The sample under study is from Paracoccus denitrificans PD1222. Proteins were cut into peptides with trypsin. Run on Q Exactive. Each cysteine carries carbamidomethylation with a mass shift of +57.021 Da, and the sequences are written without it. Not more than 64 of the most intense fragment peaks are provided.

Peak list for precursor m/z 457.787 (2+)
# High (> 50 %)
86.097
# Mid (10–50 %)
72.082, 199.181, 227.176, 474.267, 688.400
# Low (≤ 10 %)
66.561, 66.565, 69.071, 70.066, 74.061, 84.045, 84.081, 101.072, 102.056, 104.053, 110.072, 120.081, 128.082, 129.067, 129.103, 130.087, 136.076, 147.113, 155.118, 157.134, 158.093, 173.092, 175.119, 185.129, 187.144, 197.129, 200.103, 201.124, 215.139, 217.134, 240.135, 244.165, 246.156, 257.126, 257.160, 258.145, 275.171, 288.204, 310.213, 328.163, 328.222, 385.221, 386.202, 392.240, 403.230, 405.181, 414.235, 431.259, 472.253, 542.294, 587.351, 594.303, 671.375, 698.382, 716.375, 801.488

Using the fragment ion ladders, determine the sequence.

Taking the precursor at m/z 457.787 with its charge of 2+, we get a neutral mass of 913.559 Da.

Reading the y ions from the C-terminus, with water plus a proton (19.018) as the start:
y1 147.113: +128.095 = K
y2 275.171: +128.058 = Q
y3 403.230: +128.059 = Q
y4 474.267: +71.037 = A
y5 587.351: +113.084 = L/I
y6 688.400: +101.049 = T
y7 801.488: +113.088 = L/I
Step from the final y ion to the whole peptide (MH+): 113.08 = L/I

b ions, from the N-terminus, starting at a proton (1.007):
b2 227.176: +226.169 = a gap consistent with L/I + L/I
b3 328.222: +101.046 = T

IITIAQQK, calculated mass 913.560 Da, is the peptide that was matched. These steps cannot tell L from I.

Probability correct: 99%
Ions assigned: 86.097 -> imm(L/I); 199.181 -> a_2; 688.400 -> y_6; 474.267 -> y_4; 227.176 -> b_2; 187.144 -> int IT-CO; 129.103 -> y_1-H2O; 215.139 -> int IT; 275.171 -> y_2; 101.072 -> imm(Q); 84.081 -> imm(K-NH3); 258.145 -> y_2-NH3; 587.351 -> y_5; 84.045 -> imm(Q-NH3); 74.061 -> imm(T); 147.113 -> y_1; 386.202 -> y_3-NH3; 385.221 -> y_3-H2O; 200.103 -> int AQ; 257.160 -> y_2-H2O; 801.488 -> y_7; 403.230 -> y_3; 310.213 -> b_3-H2O; 130.087 -> y_1-NH3; 197.129 -> int IT-H2O; 157.134 -> int IA-CO; 328.163 -> int AQQ; 328.222 -> b_3; 414.235 -> int TIAQ; 392.240 -> y_7-H2O++; 257.126 -> int QQ; 671.375 -> y_6-NH3; 185.129 -> int IA